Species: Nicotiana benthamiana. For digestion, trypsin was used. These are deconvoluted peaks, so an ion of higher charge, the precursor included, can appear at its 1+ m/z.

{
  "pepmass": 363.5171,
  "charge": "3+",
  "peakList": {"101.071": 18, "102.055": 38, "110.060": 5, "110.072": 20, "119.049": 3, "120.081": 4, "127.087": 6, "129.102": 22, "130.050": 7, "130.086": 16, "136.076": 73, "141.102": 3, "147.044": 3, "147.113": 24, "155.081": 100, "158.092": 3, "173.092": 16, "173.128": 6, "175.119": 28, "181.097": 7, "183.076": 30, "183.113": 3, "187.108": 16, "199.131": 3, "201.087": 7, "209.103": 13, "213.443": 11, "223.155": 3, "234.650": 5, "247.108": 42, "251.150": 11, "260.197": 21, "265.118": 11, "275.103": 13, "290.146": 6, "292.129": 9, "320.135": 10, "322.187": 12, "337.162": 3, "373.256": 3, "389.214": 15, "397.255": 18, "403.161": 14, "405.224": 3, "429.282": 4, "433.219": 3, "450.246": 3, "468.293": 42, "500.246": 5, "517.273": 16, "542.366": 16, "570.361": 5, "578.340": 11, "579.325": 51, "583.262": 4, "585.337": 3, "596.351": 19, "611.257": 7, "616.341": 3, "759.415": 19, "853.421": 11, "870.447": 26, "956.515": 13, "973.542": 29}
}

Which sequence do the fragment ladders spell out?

Precursor at m/z 363.5171 and 3+, hence neutral mass 1087.529 Da.

Starting from water plus a proton (19.018), the y series reads from the C-terminus:
y1 147.113: +128.095 = K
y2 260.197: +113.084 = L/I
y3 397.255: +137.058 = H
y4 468.293: +71.038 = A
y5 596.351: +128.058 = Q
y6 759.415: +163.064 = Y
MH+ exceeds the last y ion by 329.12, corresponding to an unassigned stretch

Sequence with mass gaps: [329.12 Da]YQAHLK. Mass does not tell L from I, so L stands for either.

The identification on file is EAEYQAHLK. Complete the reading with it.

The gap of 329.12 is EAE, calculated 329.122.
Whole peptide: calculated 1087.530 Da, measured 1087.529.

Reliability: 99%
Fragment annotation: imm Q (101.07), a1 (102.06), imm H (110.07), y1-H2O (129.10), y1-NH3 (130.09), imm Y (136.08), y1 (147.11), a2 (173.09), b2-H2O (183.08), y3++ (199.13), b2 (201.09), AH internal (209.10), HL-CO internal (223.16), y4++ (234.65), HL internal (251.15), y2 (260.20), YQ internal (292.13), AHL internal (322.19), QAH internal (337.16), y3 (397.26), QAHL internal (450.25), y4 (468.29), y5-NH3 (579.33), y5 (596.35), y6 (759.42), y7-H2O (870.45)